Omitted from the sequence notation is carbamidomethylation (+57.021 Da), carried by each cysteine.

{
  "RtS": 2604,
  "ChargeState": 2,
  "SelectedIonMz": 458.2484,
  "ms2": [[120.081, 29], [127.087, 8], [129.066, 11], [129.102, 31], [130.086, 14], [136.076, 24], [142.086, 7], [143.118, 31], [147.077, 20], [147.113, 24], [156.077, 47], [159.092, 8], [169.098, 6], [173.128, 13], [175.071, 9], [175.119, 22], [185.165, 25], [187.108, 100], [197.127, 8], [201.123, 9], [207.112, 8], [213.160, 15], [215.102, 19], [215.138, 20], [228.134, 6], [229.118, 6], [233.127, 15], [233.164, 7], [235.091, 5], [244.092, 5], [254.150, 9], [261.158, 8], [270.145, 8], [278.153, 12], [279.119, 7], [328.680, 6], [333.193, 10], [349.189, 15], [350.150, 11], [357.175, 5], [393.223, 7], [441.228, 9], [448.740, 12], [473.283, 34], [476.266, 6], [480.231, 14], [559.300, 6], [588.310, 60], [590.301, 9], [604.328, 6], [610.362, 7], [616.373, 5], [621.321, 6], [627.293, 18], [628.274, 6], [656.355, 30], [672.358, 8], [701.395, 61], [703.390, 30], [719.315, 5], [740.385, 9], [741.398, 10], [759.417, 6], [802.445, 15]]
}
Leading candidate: DVIDQLRG - good, 90%
Precursor error: +0.1 ppm
Share of listed intensity explained: 27%
Bond coverage: 3 of 7
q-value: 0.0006
Explained peaks: {"473.28": "y4", "588.31": "y5", "701.40": "y6", "215.10": "b2", "187.11": "a2", "357.18": "int IDQ"}

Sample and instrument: Sample details: organism: Metallosphaera javensis; material: whole cells; treatment: none (host monoculture). Protein digestion was performed with trypsin. Fragmentation by HCD; spectra measured on Orbitrap Exploris 480.